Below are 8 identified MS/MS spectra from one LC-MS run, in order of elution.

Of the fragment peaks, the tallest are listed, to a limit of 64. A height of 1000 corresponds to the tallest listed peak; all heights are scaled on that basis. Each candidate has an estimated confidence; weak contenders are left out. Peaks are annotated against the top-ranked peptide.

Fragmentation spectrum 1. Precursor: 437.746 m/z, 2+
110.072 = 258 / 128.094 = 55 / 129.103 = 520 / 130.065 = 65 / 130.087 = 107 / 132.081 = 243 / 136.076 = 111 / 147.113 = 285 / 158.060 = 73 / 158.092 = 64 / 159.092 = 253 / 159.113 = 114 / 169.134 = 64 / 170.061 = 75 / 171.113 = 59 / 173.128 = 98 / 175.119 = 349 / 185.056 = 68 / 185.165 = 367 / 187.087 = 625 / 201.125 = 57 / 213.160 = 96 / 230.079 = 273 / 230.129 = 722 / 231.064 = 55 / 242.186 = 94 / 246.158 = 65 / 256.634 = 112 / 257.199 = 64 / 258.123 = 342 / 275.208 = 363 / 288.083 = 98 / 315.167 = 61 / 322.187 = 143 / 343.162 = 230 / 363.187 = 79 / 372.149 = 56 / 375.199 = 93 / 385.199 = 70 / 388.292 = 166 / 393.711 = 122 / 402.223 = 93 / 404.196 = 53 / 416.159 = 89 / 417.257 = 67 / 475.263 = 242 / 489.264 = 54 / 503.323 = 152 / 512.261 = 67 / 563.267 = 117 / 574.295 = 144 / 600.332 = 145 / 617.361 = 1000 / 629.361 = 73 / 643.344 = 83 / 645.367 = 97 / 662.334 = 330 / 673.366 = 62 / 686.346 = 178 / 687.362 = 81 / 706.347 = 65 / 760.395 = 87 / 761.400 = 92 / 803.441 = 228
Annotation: y1 (147.113), y2 (275.208), y3 (388.292), y4 (503.323), y5 (617.361), y6 (803.441), y6 2+ (402.223), b2 (258.123), y1-H2O (129.103), y1-NH3 (130.087), y2-H2O (257.199), y5-NH3 (600.332), y6-NH3 2+ (393.711), a2 (230.129), int(NDI) (343.162), int(WND) (416.159), immonium W (159.092)
Shortlist:
#1 AWNDIKK - 90%
Theoretical neutral mass: 873.4709 Da

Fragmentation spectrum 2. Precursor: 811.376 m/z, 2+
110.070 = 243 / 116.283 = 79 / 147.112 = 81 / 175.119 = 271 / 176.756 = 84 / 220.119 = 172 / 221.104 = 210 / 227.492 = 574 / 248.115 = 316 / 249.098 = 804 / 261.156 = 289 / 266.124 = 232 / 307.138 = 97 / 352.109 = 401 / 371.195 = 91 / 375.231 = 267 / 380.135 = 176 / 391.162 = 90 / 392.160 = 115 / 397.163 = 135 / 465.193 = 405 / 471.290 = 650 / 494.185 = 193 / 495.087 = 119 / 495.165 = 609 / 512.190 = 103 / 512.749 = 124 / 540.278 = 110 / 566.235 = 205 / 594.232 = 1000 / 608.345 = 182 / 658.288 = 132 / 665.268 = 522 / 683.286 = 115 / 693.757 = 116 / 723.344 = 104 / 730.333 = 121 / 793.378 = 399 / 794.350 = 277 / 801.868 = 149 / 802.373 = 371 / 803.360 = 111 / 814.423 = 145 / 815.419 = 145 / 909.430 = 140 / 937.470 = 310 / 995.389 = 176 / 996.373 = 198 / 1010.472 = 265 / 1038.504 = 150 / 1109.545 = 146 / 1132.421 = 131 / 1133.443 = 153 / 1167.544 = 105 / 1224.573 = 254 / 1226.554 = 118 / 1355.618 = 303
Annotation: y1 (147.112), y2 (261.156), y4 (471.290), y5 (608.345), y8 (909.430), y9 (1010.472), y10 (1109.545), y11 (1224.573), y12 (1355.618), b2 (266.124), b3 (397.163), b4 (512.190), b2-H2O (248.115), b2-NH3 (249.098), b3-NH3 (380.135), b4-H2O (494.185), b4-NH3 (495.165), b5-NH3 (594.232), b9-H2O (995.389), b9-NH3 (996.373), b10-H2O (1132.421), b10-NH3 (1133.443), parent-H2O 2+ (801.868), immonium H (110.070), parent-H2O 2+ isotope (802.373)
Shortlist:
#1 QHMDVTGEDHPLNK picked at isotope +1 - 99%
Theoretical neutral mass: 1619.7362 Da
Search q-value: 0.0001

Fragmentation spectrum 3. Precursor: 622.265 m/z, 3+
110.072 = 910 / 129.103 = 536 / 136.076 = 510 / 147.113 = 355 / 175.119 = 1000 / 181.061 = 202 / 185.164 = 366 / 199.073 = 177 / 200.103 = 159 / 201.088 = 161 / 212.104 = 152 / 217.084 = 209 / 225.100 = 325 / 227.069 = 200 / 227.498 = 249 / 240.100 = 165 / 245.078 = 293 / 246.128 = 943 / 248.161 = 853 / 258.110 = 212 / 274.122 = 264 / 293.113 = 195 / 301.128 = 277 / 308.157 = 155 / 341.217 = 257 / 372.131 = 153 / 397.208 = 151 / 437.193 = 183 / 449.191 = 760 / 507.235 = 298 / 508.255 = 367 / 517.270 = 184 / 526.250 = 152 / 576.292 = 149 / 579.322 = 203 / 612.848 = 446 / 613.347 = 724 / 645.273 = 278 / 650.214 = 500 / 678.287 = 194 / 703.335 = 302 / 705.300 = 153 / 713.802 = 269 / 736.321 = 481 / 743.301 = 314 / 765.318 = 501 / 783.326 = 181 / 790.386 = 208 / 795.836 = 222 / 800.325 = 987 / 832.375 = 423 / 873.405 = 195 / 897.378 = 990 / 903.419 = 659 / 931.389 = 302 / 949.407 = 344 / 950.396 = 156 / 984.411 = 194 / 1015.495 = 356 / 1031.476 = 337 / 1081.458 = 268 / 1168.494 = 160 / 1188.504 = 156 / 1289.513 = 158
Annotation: y1 (175.119), y4 (576.292), y5 (736.321), y9 (1188.504), y10 2+ (645.273), y11 2+ (713.802), b2 (274.122), y7-H2O (984.411), a2 (246.128), immonium H (110.072), immonium Y (136.076)
Shortlist:
#1 C[+57.0215]LYHTEGEHC[+57.0215]QLC[+57.0215]R picked at isotope +2 - 95%
Theoretical neutral mass: 1861.7658 Da
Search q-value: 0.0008
Protein: Laminin subunit beta-1 (LAMB1, F1MNT4)
Probably co-isolated: EDLNSHSPSPGGC[+57.0215]YDTK (3+, m/z 621.93): y1 (147.113), b2 (245.078), y2 (248.161), y4 (526.250), y6 (743.301), b7 (783.326), y7 (800.325), y8 (897.378), y10 (1081.458), y11 (1168.494)

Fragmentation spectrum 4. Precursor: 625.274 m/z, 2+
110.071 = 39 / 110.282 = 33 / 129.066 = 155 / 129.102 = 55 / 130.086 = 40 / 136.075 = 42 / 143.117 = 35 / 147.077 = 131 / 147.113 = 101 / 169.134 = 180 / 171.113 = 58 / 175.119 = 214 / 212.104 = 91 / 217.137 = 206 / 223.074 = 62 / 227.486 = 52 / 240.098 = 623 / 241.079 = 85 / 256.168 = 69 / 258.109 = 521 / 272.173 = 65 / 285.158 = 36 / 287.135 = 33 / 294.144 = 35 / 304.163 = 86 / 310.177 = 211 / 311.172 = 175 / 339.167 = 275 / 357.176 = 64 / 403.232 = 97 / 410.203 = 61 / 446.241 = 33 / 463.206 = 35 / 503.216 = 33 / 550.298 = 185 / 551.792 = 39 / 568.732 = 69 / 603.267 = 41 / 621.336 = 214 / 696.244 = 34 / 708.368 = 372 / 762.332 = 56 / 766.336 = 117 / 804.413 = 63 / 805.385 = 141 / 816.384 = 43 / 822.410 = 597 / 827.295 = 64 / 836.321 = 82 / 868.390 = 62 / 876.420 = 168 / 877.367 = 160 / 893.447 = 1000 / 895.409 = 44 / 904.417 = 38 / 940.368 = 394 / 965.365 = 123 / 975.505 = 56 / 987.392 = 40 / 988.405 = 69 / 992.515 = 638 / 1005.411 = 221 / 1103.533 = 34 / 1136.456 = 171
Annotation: y1 (147.113), y2 (310.177), y6 (762.332), y7 (877.367), y8 (1005.411), y8 2+ (503.216), y9 (1136.456), y9 2+ (568.732), b8 (940.368), y1-H2O (129.102), y1-NH3 (130.086), y8-H2O (987.392), y8-NH3 (988.405), a2 (217.137), immonium Y (136.075)
Shortlist:
#1 IMQDSVEDYK, carrying a sodium ion in place of a proton (+21.982 Da) at an undetermined site - 90%
Protein: KRT4 protein (KRT4, A4IFP2)

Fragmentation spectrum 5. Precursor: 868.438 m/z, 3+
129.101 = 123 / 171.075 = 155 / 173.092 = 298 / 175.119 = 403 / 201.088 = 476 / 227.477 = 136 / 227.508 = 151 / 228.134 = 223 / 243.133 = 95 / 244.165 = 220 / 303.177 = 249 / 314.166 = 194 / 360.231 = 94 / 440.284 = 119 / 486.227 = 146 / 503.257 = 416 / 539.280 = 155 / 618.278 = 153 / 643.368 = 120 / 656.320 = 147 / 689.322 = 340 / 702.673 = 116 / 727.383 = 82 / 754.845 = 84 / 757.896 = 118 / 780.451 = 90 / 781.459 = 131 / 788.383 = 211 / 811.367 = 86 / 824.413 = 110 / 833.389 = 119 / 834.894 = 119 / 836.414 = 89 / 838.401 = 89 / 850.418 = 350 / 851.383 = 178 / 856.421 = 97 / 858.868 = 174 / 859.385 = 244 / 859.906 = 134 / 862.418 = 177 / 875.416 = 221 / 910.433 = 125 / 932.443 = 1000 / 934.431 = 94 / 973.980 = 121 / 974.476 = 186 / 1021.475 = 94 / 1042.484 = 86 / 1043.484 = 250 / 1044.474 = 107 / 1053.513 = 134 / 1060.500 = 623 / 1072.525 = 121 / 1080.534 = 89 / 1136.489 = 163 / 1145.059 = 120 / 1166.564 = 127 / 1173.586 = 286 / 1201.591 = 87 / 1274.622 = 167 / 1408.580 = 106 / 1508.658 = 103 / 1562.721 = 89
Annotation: y1 (175.119), y2 (303.177), y4 (503.257), y5 (618.278), y6 (689.322), y7 (788.383), y8 (875.416), y9 (932.443), y10 (1060.500), y11 (1173.586), y12 (1274.622), y14 (1562.721), y17 2+ (973.980), y19 2+ (1080.534), y20 2+ (1145.059), y21 2+ (1201.591), b2 (201.088), b3 (314.166), b6 (656.320), y4-NH3 (486.227), y10-H2O (1042.484), y10-NH3 (1043.484), a2 (173.092), parent-NH3 3+ (862.418), int(EI) (243.133), y17 2+ isotope (974.476)
Shortlist:
#1 AEIENVKKQC[+57.0215]QTLQGSVADAEQR picked at isotope +1 - 98%
Theoretical neutral mass: 2601.2817 Da
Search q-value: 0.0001
Protein: KRT4 protein (KRT4, A4IFP2)

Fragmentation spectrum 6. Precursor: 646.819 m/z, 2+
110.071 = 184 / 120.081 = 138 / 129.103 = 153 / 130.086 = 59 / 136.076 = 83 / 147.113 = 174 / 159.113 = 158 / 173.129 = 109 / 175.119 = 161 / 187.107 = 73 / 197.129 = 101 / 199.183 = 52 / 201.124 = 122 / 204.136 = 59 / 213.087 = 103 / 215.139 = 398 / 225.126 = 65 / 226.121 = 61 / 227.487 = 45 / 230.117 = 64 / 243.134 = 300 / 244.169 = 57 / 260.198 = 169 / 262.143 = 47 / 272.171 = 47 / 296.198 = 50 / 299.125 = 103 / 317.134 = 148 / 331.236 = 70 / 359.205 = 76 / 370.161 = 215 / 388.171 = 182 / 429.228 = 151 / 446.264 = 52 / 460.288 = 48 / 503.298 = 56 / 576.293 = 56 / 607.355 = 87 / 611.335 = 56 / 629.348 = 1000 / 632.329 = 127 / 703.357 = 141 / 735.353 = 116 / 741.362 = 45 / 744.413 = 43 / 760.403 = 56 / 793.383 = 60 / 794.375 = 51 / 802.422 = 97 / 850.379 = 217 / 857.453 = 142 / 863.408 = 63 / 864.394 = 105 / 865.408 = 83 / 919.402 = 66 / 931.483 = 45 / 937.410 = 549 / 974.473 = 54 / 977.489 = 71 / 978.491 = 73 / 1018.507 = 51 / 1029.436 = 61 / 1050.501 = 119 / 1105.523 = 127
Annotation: y1 (175.119), y3 (359.205), y5 (632.329), y6 (703.357), y7 (802.422), y8 (931.483), y9 (1018.507), y10 (1105.523), b2 (187.107), a2 (159.113)
Shortlist:
#1 SVSSEVAC[+57.0215]LPSR picked at isotope +1 - 90%
Theoretical neutral mass: 1290.6238 Da
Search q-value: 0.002
Protein: peptidylprolyl isomerase (FKBP15, A0AAA9TG77)

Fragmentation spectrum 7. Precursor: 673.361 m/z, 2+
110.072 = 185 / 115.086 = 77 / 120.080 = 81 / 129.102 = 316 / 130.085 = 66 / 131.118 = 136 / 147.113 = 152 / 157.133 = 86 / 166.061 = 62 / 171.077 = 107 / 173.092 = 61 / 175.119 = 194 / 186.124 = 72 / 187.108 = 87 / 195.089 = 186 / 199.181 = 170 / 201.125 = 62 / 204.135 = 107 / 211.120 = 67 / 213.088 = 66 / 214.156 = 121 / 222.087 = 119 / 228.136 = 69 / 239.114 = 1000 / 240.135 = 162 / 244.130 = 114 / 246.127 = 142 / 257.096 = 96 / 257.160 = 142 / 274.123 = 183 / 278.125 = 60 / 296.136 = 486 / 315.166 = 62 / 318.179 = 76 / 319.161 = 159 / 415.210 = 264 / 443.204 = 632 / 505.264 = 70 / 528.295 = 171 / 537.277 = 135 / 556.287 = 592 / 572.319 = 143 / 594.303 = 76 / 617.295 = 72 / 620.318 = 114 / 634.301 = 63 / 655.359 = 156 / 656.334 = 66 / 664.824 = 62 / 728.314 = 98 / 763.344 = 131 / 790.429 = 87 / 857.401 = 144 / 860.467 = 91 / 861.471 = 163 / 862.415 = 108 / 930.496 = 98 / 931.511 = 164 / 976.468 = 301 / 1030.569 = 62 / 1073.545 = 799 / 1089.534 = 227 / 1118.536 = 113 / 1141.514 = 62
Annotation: y1 (147.113), y2 (204.135), y3 (319.161), y5 (505.264), y6 (634.301), y7 (763.344), y8 (862.415), y9 (976.468), y10 (1089.534), y1-H2O (129.102), y1-NH3 (130.085), y2-H2O (186.124), y2-NH3 (187.108)
Shortlist:
#1 VRINVEESVDGK picked at isotope +1 - 90%
Theoretical neutral mass: 1343.7045 Da
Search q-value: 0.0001
Protein: KRT15 protein (KRT15, Q17QL7)

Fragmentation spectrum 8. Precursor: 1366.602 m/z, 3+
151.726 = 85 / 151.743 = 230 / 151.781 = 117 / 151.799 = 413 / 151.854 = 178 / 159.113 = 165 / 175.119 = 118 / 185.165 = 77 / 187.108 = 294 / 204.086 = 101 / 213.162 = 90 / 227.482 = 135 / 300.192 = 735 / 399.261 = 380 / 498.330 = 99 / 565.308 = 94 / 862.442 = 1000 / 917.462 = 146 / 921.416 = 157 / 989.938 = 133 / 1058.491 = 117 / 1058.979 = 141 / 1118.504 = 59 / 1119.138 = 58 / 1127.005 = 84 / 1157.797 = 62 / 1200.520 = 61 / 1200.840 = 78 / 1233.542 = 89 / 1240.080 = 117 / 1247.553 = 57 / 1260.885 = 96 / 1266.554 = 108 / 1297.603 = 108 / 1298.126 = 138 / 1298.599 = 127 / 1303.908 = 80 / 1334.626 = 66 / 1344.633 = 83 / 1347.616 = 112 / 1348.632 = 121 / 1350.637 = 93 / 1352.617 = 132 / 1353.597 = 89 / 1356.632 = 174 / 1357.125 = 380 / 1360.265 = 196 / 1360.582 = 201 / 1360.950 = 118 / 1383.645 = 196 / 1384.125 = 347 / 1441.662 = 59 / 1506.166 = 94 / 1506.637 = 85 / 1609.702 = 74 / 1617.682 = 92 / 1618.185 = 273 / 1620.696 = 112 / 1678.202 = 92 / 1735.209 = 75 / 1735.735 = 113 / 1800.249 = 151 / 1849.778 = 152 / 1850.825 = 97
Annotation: y1 (175.119), y4 (565.308), y7 (862.442), y13 (1352.617), y18 2+ (921.416), y19 2+ (989.938), y20 2+ (1058.491), y21 2+ (1127.005), y23 2+ (1240.080), y24 2+ (1297.603), y26 2+ (1383.645), y30 2+ (1620.696), y31 2+ (1678.202), y32 2+ (1735.735), y33 2+ (1800.249), y34 2+ (1849.778), b2 (187.108), b3 (300.192), b4 (399.261), b5 (498.330), b31 2+ (1618.185), y21-NH3 2+ (1118.504), a2 (159.113), parent-H2O 3+ (1360.265), parent-NH3 3+ (1360.582), int(VI-CO) (185.165), int(VI) (213.162)
Shortlist:
#1 SVIVVEDDN[+0.9840]DEDGDDLLHHHHGSHAGSSSGDPAEYNLR picked at isotope +1 - 90%
Theoretical neutral mass: 4095.7703 Da
Protein: Prelamin-A/C (LMNA, A0AAA9SIS5)

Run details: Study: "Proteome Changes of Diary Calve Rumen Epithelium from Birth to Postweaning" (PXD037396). The origin of the sample is Bos taurus. Digestion enzyme: trypsin. These are HCD spectra acquired on Q Exactive HF.